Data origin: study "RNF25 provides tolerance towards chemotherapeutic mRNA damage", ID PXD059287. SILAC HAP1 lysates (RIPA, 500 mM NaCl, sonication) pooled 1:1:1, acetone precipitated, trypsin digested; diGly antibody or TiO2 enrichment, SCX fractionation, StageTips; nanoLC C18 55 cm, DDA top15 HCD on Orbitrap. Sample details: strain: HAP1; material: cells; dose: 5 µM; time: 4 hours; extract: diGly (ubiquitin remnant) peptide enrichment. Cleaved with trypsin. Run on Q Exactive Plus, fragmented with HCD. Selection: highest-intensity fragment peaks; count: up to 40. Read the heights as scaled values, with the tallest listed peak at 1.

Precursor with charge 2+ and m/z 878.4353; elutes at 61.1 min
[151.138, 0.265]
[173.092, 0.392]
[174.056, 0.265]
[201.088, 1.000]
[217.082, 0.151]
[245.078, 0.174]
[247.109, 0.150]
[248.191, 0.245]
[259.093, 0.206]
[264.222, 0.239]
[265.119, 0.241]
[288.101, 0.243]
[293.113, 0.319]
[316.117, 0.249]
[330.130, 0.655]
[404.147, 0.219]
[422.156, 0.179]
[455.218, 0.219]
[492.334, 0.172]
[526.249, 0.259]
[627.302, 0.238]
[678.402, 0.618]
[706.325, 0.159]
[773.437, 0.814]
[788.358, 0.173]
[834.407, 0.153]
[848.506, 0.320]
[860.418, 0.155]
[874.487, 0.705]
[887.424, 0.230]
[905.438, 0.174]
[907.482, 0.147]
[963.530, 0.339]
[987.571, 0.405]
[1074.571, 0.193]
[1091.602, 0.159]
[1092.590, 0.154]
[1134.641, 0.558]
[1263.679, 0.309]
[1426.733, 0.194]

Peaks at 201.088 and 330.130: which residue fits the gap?
Delta = 129.042; match: glutamate (E) (residue mass 129.043).

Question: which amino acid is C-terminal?
Lysine, symbol K.

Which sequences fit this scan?
AEEYEFLTPVEEAPK[Label:2H(4)] (0.99)

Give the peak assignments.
[(151.14, "y1"), (173.09, "a2"), (201.09, "b2"), (248.19, "y2"), (259.09, "internal EE"), (265.12, "internal EY-CO"), (293.11, "internal EY"), (330.13, "b3"), (404.15, "internal EEY-H2O"), (422.16, "internal EEY"), (455.22, "internal PVEE"), (526.25, "internal PVEEA"), (773.44, "y7"), (834.41, "y14-NH3++"), (874.49, "y8"), (987.57, "y9"), (1134.64, "y10"), (1263.68, "y11"), (1426.73, "y12")]

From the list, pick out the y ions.
y1, y2, y7, y8, y9, y10, y11 and y12.

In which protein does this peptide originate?
Rho GDP-dissociation inhibitor 1 (ARHGDIA, P52565), residues 153 to 167.

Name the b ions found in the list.
b2 and b3.

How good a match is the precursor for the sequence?
The error is +0.5 ppm relative to the theoretical m/z of 878.4349.